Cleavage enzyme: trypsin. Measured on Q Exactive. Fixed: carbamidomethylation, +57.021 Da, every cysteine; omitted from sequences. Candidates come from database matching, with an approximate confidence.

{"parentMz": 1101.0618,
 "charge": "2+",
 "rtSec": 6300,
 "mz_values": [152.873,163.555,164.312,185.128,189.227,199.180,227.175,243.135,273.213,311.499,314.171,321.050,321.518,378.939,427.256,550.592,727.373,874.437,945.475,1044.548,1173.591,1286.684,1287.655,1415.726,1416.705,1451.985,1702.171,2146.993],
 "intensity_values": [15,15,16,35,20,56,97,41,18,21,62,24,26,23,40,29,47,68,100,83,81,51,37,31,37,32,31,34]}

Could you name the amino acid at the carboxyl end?
The residue is arginine (R).

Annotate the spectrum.
y1 185.13; y6 727.37; y7 874.44; y8 945.48; y9 1044.55; y10 1173.59; y11 1286.68; y12 1415.73; b2 227.18; a2 199.18; int LE 243.14; int LEA 314.17; int LLEA 427.26

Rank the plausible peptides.
LLLEAMDELEVAFNNTNVR[+10.0083]
Match probability: 99%

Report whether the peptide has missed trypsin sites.
Zero.

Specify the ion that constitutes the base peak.
The ion y8 gives the peak at m/z 945.475; it corresponds to the last 8 residues (AFNNTNVR), charge 1+.